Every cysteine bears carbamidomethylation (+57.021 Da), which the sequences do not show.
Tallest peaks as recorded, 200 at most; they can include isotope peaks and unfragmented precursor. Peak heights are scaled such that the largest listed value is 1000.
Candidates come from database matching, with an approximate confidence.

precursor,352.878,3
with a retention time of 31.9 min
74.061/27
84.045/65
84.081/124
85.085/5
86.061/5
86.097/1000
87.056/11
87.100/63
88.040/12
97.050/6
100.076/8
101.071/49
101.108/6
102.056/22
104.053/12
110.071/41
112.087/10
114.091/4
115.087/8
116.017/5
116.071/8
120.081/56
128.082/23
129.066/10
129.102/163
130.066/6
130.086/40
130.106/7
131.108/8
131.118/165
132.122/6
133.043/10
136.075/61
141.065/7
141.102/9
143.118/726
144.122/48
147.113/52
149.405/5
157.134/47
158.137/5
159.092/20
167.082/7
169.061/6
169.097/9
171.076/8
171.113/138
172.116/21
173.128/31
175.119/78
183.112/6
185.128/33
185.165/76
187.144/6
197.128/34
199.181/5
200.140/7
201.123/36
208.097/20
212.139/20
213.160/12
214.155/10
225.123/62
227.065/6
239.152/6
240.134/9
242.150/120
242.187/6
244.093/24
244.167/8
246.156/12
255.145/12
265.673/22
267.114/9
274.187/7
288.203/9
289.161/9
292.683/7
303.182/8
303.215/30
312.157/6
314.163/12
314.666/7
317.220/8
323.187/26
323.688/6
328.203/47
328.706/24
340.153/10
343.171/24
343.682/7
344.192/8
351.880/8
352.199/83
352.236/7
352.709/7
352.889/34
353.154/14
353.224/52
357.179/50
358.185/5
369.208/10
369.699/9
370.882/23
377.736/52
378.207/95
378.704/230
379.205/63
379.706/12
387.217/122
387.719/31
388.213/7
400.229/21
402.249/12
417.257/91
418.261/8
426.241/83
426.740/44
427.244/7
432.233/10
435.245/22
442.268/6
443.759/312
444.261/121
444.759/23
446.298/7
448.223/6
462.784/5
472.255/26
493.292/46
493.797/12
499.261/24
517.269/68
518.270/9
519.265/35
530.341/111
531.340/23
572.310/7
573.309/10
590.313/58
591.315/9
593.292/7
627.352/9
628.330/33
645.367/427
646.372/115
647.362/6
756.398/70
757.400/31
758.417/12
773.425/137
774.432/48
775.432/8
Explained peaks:
  147.11 y1 +K
  74.06 y1 2+
  303.22 y2 +R
  417.26 y3 +N
  530.34 y4 +I
  265.67 y4 2+
  645.37 y5 +D
  323.19 y5 2+
  773.43 y6 +Q
  387.22 y6 2+
  443.76 y7 2+ +L
  493.29 y8 2+ +V
  171.11 b2 +AV
  129.10 y1-H2O
  130.09 y1-NH3
  400.23 y3-NH3
  627.35 y5-H2O
  756.40 y6-NH3
  378.21 y6-H2O 2+
  378.70 y6-NH3 2+
  435.25 y7-NH3 2+
  143.12 a2
  185.17 int VL-CO
  213.16 int VL
  214.16 int LQ-CO
  242.15 int LQ
  244.09 int QD
  357.18 int LQD
  499.26 int DINR
  84.05 imm. Q-NH3
  84.08 imm. K-NH3
  86.10 imm. L/I
  87.06 imm. N
  88.04 imm. D
  101.07 imm. Q
  101.11 imm. K
  112.09 imm. R-NH3
  85.09 imm. K-NH3 M+1
  87.10 imm. L/I M+1
  130.11 y1-H2O M+1
  144.12 a2 M+1
  172.12 b2 M+1
  323.69 y5 2+ M+1
  358.19 int LQD M+1
  379.21 y6-NH3 2+ M+1
  379.71 y6-NH3 2+ M+2
  387.72 y6 2+ M+1
  418.26 y3 M+1
  444.26 y7 2+ M+1
  444.76 y7 2+ M+2
  493.80 y8 2+ M+1
  531.34 y4 M+1
  646.37 y5 M+1
  757.40 y6-NH3 M+1
  774.43 y6 M+1
  775.43 y6 M+2
Matches:
1. AVLQDINRK - very strong, 99%
Modifications: none; Elemental formula: C45H81N15O14; Organism: Homo sapiens; Residues the ladder does not order: none

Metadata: Sample species: Homo sapiens. Recorded for this sample: strain: HEK293T; material: cells. Protein digestion was performed with trypsin. Fragmentation technique: HCD.